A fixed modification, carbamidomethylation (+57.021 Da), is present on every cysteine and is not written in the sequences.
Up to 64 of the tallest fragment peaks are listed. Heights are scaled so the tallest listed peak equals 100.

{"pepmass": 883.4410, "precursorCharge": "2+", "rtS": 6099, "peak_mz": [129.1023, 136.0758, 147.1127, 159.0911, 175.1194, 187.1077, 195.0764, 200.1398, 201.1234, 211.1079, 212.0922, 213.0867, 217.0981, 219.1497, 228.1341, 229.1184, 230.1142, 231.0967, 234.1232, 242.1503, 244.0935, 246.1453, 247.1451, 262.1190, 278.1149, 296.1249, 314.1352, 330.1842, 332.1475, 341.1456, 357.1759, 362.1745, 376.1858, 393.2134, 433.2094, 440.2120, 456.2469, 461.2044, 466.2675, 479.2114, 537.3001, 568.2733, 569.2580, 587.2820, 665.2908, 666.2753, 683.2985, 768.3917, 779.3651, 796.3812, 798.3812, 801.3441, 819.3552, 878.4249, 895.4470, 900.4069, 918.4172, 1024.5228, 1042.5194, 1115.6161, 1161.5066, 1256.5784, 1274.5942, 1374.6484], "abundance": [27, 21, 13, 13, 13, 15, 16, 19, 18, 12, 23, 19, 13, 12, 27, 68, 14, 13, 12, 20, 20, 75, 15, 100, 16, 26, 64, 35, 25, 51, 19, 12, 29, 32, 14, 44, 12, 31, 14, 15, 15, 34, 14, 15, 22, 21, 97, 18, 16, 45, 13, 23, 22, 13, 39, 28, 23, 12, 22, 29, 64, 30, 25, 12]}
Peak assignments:
- y2 +NL, 246.1453
- y3 +F, 393.2134
- b2 +ET, 231.0967
- b3 +T, 332.1475
- b4 +F, 479.2114
- b7 +PDQ, 819.3552
- b8 +V, 918.4172
- b10 +QD, 1161.5066
- b11 +L, 1274.5942
- y2-H2O, 228.1341
- y2-NH3, 229.1184
- y3-NH3, 376.1858
- b2-H2O, 213.0867
- b3-H2O, 314.1352
- b4-H2O, 461.2044
- b7-H2O, 801.3441
- b8-H2O, 900.4069
- b11-H2O, 1256.5784
- int. PDQ, 341.1456
- int. QDL, 357.1759
- int. PDQV, 440.2120
- int. VQDL, 456.2469
- int. PDQVQ, 568.2733
- int. PDQVQD, 683.2985
What it could be:
  ETTFPDQVQDLVFNL (prob. 99%)
Elemental formula: C80H120N18O27
Intensity explained: 52%
Cleavages seen: 9 of 14
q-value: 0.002
Protein match: Dedicator of cytokinesis protein 7 (DOCK7, Q96N67)
Species: Homo sapiens
Observed mass: 1764.867 Da
Specificity: one end was not made by the enzyme

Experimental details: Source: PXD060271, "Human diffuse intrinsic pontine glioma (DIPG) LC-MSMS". The sample under study is from Homo sapiens. Conditions of this sample: material: cells; extract: anti-Flag immunoprecipitation. Digestion enzyme: trypsin. Instrument: Q Exactive HF; fragmentation: HCD.